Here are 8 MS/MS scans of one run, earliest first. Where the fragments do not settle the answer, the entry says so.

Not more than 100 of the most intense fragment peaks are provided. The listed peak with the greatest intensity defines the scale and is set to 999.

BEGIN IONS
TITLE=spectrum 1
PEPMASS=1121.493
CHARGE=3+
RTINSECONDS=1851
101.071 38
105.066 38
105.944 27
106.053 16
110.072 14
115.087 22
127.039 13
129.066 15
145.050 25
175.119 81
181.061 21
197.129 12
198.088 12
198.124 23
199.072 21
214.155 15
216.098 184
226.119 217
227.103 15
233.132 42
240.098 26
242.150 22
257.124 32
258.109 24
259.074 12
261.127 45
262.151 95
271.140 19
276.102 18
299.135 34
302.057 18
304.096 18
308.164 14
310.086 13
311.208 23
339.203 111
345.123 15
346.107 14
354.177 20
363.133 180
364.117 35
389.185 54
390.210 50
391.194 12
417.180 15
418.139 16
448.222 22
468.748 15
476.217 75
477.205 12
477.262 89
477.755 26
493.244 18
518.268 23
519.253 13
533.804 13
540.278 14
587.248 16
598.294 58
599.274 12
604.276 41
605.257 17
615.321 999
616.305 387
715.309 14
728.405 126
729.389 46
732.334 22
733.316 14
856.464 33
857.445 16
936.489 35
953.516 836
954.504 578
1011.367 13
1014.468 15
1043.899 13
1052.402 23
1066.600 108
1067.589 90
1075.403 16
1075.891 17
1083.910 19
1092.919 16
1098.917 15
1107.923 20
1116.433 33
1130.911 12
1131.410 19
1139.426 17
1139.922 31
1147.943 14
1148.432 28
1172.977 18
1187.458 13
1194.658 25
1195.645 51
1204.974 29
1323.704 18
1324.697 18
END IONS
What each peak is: y1 175.119, y2 262.151, y3 390.210, y4 519.253, y5 616.305, y6 729.389, y7 857.445, y8 954.504, y8++ 477.755, y9 1067.589, y10 1195.645, y11 1323.704, b2 216.098, b3 363.133, y5-H2O 598.294, y5-NH3 599.274, y8-H2O 936.489, y8-H2O++ 468.748, y17-NH3++ 1014.468, b2-H2O 198.088, b2-NH3 199.072, b3-CH4SO 299.135, b3-H2O 345.123, b3-NH3 346.107, b18-H2O++ 1075.403, b19-NH3++ 1139.922, internal QLP 339.203, immonium Q 101.071, immonium H 110.072, y11 iso1 1324.697
Interpretation: SQM[Oxidation]WQQSSCHVMQQQCCQQLPQIPEQSR
Assignment confidence: fairly confident, 90%
Intensity explained: 38%; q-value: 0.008

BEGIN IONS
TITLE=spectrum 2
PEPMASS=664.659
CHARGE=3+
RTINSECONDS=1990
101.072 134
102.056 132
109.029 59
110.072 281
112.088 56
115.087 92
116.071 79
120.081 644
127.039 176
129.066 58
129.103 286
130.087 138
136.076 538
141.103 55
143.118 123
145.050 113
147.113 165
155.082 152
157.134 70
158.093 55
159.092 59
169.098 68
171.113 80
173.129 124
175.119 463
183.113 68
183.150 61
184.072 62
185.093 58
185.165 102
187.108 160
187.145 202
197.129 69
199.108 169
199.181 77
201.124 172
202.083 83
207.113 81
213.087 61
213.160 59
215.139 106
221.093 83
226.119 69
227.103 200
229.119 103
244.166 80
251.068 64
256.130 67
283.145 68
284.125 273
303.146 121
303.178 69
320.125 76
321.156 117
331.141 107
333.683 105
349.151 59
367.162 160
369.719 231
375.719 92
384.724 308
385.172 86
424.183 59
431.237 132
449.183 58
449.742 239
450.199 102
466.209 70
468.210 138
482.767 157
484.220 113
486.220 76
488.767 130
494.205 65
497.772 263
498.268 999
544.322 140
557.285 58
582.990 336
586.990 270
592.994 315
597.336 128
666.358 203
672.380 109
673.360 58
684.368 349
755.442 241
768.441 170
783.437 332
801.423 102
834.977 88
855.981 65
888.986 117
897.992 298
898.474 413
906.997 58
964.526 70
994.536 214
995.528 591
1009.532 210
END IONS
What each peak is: y1 175.119, y2 303.178, y3 431.237, y4 544.322, y5 672.380, y6 801.423, y7 898.474, y7++ 449.742, y8 995.528, y8++ 498.268, b3 202.083, b4 349.151, y1-NH3 158.093, b3-H2O 184.072, b4-H2O 331.141, b5-H2O 494.205, a4 321.156, internal PGE 284.125, internal PGET 385.172, internal PGETT 486.220, immonium Q 101.072, immonium E 102.056, immonium R-NH3 112.088, immonium F 120.081, immonium Y 136.076
Interpretation: GGSFYPGETTPPQ[Deamidated]QLQQR
Assignment confidence: tentative, 60%
Other candidates: GGSFYPGETTPPQQ[Deamidated]LQQR [tentative, 40%]
Positional isomers that this scan does not fully resolve.

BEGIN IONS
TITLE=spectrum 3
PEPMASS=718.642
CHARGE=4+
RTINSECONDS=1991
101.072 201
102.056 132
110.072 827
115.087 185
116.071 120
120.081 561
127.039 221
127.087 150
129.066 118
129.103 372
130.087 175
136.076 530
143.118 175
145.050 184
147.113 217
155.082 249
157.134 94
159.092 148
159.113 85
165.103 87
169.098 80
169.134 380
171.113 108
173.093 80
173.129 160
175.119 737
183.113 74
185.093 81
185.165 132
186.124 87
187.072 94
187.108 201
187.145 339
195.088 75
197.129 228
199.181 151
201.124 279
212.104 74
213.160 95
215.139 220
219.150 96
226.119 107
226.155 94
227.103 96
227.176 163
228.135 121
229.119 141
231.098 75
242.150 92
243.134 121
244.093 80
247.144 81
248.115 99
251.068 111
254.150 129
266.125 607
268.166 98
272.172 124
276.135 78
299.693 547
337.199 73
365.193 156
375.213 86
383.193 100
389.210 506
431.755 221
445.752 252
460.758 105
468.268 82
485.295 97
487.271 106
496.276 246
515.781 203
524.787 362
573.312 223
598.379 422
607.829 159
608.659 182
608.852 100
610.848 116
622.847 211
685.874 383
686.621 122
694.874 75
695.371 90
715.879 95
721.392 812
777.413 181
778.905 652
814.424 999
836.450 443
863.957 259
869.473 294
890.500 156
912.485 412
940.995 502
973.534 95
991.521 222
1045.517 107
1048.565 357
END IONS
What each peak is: y1 175.119, y3+++ 130.087, y4 485.295, y5 598.379, y5++ 299.693, y11++ 607.829, y13++ 685.874, y14++ 721.392, y15++ 778.905, y16++ 814.424, y17++ 863.957, y18++ 912.485, y18+++ 608.659, y19++ 940.995, y20++ 991.521, y25+++ 836.450, y26+++ 869.473, y27++++ 686.621, b2 129.066, b3 266.125, b4 365.193, b8 777.413, b8++ 389.210, b9 890.500, b9++ 445.752, b10++ 496.276, b11 1048.565, b11++ 524.787, b12++ 573.312, b13++ 622.847, b15++ 715.879, y4-NH3 468.268, b3-H2O 248.115, b10-H2O 973.534, b10-H2O++ 487.271, b11-H2O++ 515.781, a2 101.072, a4 337.199, internal GP-CO 127.087, internal VA-CO 143.118, internal GP 155.082, internal PV-CO 169.134, internal VA 171.113, internal VT-CO 173.129, internal VT-H2O 183.113, internal AD 187.072, internal LT-CO 187.145, internal GH 195.088, internal PV 197.129, internal VT 201.124, internal LT 215.139, internal AGV 228.135, internal DL 229.119, internal TE 231.098, internal QL 242.150, internal DAG 244.093, internal GPV 254.150, internal PVA 268.166, internal PVAD 383.193, immonium E 102.056, immonium H 110.072
Interpretation: AGHVGR[Methyl]GQLTGPVADAGVTVTEADLPGRR
Assignment confidence: fairly confident, 85%
Other candidates: something unlisted [doubtful, 15%]
Intensity explained: 74%; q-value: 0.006

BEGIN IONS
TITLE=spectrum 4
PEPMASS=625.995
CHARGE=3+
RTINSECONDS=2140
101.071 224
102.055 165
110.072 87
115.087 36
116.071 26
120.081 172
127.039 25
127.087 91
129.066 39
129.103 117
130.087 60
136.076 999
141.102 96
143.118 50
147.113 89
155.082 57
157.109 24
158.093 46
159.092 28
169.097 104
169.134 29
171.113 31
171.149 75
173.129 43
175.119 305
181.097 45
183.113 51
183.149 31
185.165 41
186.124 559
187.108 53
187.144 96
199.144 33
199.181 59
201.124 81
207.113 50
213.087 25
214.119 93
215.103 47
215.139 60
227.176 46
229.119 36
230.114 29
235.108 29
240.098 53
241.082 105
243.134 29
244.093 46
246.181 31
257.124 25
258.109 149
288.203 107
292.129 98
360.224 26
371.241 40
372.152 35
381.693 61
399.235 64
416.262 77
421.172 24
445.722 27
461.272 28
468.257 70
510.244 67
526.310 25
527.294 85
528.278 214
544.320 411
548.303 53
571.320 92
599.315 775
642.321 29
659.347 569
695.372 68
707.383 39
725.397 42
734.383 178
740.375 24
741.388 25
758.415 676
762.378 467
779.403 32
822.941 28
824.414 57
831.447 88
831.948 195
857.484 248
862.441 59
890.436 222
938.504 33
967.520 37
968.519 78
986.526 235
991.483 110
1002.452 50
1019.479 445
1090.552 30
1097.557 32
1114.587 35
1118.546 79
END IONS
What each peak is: y1 175.119, y2 288.203, y3 416.262, y4 544.320, y5 659.347, y6 758.415, y7 857.484, y8 986.526, y9 1114.587, b3 399.235, b4 528.278, b5 599.315, b6 762.378, b6++ 381.693, b7 890.436, b7++ 445.722, b8 1019.479, b8++ 510.244, b9 1118.546, y1-H2O 157.109, y1-NH3 158.093, y4-H2O 526.310, y4-NH3 527.294, y5-NH3 642.321, y6-NH3 741.388, y8-H2O 968.519, y9-NH3 1097.557, b8-NH3 1002.452, a3 371.241, a5 571.320, a6 734.383, a7 862.441, a8 991.483, a9 1090.552, internal VV-CO 171.149, internal VD-CO 187.108, internal VV 199.144, internal Q[Deamidated]V-CO 201.124, internal AY-CO 207.113, internal VD 215.103, internal EL-CO 215.139, internal Q[Deamidated]V 229.119, internal QQ[Deamidated]-CO 230.114, internal AY 235.108, internal EL 243.134, internal DQ 244.093, internal QQ 257.124, internal QQ[Deamidated] 258.109, internal YQ 292.129, internal DQQ 372.152, internal YQQ[Deamidated] 421.172, immonium Q 101.071, immonium E 102.055, immonium Y 136.076
Interpretation: RELEAYQQ[Deamidated]VVDQQLR
Assignment confidence: confident, 99%
Intensity explained: 72%; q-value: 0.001

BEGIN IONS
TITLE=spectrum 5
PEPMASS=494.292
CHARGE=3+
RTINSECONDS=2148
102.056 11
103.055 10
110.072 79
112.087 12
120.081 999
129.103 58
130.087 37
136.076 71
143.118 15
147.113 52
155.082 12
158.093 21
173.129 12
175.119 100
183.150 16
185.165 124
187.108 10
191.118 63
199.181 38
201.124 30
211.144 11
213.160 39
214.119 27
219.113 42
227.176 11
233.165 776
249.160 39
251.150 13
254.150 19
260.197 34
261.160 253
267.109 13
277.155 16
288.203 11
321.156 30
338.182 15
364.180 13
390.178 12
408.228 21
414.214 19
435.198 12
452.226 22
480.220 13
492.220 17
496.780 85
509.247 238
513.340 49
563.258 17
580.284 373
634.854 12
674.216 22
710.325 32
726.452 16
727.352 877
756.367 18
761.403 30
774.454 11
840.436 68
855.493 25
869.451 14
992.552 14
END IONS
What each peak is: y1 147.113, y2 260.197, y5 513.340, y7 726.452, y8 855.493, y9 992.552, y9++ 496.780, y11++ 634.854, b2 213.160, b7 869.451, y1-H2O 129.103, y1-NH3 130.087, a2 185.165, immonium H 110.072, immonium Y 136.076
Interpretation: VLYIHQ[Deamidated]NVPGVLK
Assignment confidence: fairly confident, 85%
Other candidates: VLYIHQN[Deamidated]VPGVLK [doubtful, 5%]
Positional isomers that this scan does not fully resolve.
Intensity explained: 14%; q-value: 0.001; From protein: D-3-phosphoglycerate dehydrogenase 1 (SER3, P40054); Species: Saccharomyces cerevisiae

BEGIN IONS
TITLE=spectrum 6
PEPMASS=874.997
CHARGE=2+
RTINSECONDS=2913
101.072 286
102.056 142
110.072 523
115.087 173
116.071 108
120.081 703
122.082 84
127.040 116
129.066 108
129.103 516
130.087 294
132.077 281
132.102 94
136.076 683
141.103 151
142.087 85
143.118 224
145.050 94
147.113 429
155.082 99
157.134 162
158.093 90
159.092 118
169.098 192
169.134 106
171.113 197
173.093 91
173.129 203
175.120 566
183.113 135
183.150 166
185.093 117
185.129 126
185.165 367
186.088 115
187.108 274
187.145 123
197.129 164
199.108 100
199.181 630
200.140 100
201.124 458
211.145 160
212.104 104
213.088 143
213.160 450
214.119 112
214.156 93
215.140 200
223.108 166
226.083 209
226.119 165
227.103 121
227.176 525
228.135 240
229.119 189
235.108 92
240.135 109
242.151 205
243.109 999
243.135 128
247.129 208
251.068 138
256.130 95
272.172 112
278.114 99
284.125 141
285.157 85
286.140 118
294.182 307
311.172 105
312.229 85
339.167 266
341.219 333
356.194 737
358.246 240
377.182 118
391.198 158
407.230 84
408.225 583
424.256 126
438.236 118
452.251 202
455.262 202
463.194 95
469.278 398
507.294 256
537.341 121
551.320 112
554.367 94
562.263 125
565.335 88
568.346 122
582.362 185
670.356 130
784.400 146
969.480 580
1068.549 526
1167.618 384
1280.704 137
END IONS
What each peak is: y1 147.113, y2 294.182, y3 408.225, y4 507.294, y5 670.356, y6 784.400, y8 969.480, y9 1068.549, y10 1167.618, y11 1280.704, b2 227.176, b3 341.219, b4 469.278, b5 582.362, y1-H2O 129.103, y1-NH3 130.087, y3-NH3 391.198, b4-NH3 452.251, b5-NH3 565.335, a2 199.181, a5 554.367, internal VGQ 285.157, internal LVV 312.229, internal LNQ 356.194, internal NYV 377.182, internal NQLV 455.262, internal GQNY 463.194, immonium Q 101.072, immonium F 120.081, immonium Y 136.076
Interpretation: LLNQLVVGQNYVNFK
Assignment confidence: leaning, 75%
Other candidates: something unlisted [doubtful, 25%]

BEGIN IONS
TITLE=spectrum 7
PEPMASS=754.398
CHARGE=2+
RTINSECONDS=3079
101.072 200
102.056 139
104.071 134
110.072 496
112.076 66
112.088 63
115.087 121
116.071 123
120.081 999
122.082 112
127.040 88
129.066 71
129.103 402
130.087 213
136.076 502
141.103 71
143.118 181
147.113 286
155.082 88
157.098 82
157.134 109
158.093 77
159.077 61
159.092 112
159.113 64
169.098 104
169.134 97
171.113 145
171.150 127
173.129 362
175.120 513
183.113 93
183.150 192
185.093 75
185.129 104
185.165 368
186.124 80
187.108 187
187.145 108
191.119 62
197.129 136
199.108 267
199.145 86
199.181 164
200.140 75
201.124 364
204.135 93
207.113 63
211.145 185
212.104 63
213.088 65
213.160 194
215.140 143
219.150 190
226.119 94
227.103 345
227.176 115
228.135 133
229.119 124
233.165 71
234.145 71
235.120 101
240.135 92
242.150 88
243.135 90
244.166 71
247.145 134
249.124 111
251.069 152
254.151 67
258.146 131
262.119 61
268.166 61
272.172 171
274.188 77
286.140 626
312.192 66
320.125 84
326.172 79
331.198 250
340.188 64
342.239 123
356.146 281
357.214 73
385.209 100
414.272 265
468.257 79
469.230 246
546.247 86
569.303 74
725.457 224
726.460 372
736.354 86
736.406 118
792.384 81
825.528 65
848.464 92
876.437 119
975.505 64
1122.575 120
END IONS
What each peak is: y1 147.113, y2 234.145, y3 331.198, y4 468.257, y7 876.437, y8 975.505, y9 1122.575, b3 286.140, b4 385.209, y1-H2O 129.103, y1-NH3 130.087, a3 258.146, a4 357.214, internal FNFH 546.247, immonium H 110.072, immonium F 120.081
Interpretation: GDLVFVFNFHPSK at M+1
Assignment confidence: fairly confident, 95%
Intensity explained: 26%; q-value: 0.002

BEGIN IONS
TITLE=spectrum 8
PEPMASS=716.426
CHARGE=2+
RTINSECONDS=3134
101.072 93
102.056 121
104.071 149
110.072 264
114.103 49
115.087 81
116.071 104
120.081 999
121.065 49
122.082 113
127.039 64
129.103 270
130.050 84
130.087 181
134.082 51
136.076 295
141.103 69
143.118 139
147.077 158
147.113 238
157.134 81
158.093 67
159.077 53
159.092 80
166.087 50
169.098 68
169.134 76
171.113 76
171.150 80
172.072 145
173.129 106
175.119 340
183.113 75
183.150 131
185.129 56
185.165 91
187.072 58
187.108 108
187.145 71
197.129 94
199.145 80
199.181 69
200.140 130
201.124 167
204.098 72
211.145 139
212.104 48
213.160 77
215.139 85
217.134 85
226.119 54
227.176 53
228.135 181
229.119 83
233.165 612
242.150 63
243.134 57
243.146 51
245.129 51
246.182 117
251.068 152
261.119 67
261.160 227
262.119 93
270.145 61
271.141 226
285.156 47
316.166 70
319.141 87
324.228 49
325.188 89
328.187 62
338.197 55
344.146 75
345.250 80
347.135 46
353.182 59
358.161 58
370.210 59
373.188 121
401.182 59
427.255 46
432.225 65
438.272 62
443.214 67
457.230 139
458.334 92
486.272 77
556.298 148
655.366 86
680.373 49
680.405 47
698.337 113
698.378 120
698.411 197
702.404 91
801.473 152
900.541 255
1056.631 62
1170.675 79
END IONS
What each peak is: y1 147.113, y2 246.182, y3 345.250, y4 458.334, y6 702.404, y7 801.473, y8 900.541, y10 1056.631, y11 1170.675, b2 261.160, b4 432.225, y1-H2O 129.103, y1-NH3 130.087, a2 233.165, internal NGV 271.141, internal FNG 319.141, internal VVE 328.187, internal VED 344.146, internal EDL 358.161, internal NGVV 370.210, internal VVVE 427.255, internal VVED 443.214, internal VEDL 457.230, immonium E 102.056, immonium F 120.081
Interpretation: LFNGVVVEDLVVK at M+1
Assignment confidence: confident, 99%
Intensity explained: 39%; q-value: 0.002; From protein: Uncharacterized protein (LOC123066078, A0A9R1JWC4); Species: Triticum aestivum

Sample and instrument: Canvas samples extracted in GuHCl/TCEP/CAA/Tris at 80°C, LysC then trypsin digestion, C18 stage-tip cleanup; nanoLC C18 77 min gradient, DDA on Q Exactive HF (pilot top12, main top10) or Q Exactive HF-X. The sample: material: painting ground layer (canvas). Cleavage enzyme: trypsin. Spectra from Q Exactive HF, fragmentation method HCD.